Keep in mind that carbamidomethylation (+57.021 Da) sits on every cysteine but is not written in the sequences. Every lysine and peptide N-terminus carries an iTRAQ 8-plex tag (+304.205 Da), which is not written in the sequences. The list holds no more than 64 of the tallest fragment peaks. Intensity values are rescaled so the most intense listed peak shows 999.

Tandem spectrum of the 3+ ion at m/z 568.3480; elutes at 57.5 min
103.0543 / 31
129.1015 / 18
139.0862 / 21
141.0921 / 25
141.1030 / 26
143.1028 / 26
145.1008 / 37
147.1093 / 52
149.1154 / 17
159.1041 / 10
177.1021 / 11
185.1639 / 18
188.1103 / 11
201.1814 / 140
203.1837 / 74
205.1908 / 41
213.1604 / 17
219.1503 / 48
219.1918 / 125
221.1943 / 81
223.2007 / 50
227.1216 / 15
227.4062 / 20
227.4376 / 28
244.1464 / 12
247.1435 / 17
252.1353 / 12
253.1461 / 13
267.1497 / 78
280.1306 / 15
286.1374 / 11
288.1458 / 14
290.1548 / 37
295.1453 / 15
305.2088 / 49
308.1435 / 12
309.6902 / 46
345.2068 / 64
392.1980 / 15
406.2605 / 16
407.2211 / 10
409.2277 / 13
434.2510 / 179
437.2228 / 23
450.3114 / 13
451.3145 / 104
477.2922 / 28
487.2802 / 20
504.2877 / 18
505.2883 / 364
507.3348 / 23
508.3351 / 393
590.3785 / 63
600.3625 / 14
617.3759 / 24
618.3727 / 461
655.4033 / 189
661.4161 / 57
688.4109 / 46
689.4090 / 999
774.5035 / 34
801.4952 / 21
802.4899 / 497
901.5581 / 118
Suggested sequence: EALAIVFFGK 99%
PTMs: only the fixed ones
Matched intensity: 70%
Cleavages seen: 9 of 9
Residues whose order the peaks leave open: none
Fragment matches: y1 +K (451.31) | y2 +G (508.34) | y3 +F (655.40) | b1 +E (434.25) | b2 +A (505.29) | b3 +L (618.37) | b4 +A (689.41) | b5 +I (802.49) | b6 +V (901.56) | b2-H2O (487.28) | b3-H2O (600.36) | a1 (406.26) | a2 (477.29) | a3 (590.38) | a4 (661.42) | int. VF (247.14) | tag ion (305.21)

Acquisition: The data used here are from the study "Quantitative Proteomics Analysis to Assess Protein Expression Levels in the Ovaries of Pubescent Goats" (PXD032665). Taxonomy: Capra hircus. Sample details: strain: Anhui white goat; material: ovary; itraq mix: prepubertal and pubertal ovaries. Protease: trypsin. Analysis was carried out on Q Exactive HF.